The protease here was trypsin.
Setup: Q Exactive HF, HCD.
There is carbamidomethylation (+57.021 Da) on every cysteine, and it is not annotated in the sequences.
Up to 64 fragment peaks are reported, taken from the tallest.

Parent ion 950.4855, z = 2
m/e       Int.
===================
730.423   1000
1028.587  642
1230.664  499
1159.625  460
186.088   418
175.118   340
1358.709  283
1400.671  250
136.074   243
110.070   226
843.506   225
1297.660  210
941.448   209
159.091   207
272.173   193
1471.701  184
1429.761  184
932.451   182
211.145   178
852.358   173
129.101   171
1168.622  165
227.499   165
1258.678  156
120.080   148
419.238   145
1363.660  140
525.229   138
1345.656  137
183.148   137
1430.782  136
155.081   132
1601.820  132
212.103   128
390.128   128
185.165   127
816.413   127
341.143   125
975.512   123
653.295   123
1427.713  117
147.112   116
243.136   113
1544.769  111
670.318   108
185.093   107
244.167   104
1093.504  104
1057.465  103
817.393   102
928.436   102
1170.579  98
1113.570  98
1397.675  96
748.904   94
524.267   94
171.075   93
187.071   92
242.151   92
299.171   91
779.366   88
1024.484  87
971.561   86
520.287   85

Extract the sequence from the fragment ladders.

The precursor ion at m/z 950.4855 carries charge 2+, so its neutral mass is 1898.956 Da.

y series, C-terminal residue first, counted from water plus a proton (19.018):
y1 175.118: +156.100 = R
y2 272.173: +97.055 = P
y3 419.238: +147.065 = F
y4 520.287: +101.049 = T
y6 730.423: +210.136 = a mass that would fit L/I + P
y7 843.506: +113.083 = L/I
y8 971.561: +128.055 = Q
y9 1028.587: +57.026 = G
y10 1159.625: +131.038 = M
y11 1230.664: +71.039 = A
y12 1358.709: +128.045 = Q
y13 1429.761: +71.052 = A
y14 1544.769: +115.008 = D
The last y ion falls 355.19 short of MH+, which corresponds to an unassigned stretch

b series | from N-terminus | start H+ (1.007):
b2 186.088: +185.081 = a mass that would fit A + N, or G + Q
b3 299.171: +113.083 = L/I
b ion 670.318: +371.147 = an unassigned stretch
b ion 1057.465: +387.147 = an unassigned stretch

Between the cleavages of b 299.171 and y 1544.769, by the precursor mass: 57.03 = G

From these steps alone: <185.081>LGDAQAMGQL<210.136>TFPR. L is written for L/I.

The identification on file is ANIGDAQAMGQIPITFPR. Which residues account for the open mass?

AN accounts for the 185.081 gap (calc. 185.080).
PI accounts for the 210.136 gap (calc. 210.137).
The peptide's calculated mass is 1898.967 Da.

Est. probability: 0.99
Fragment annotation:
730.423	y6
1028.587	y9
1230.664	y11
1159.625	y10
186.088	b2
175.118	y1
1358.709	y12
843.506	y7
272.173	y2
1429.761	y13
211.145	IP internal
120.080	imm(F)
419.238	y3
1363.660	b14-17
525.229	b6-17
183.148	IP-28 internal
1601.820	y15
653.295	b7-17
1544.769	y14
670.318	b7
1057.465	b11
187.071	DA internal
242.151	QI internal
299.171	b3
971.561	y8
520.287	y4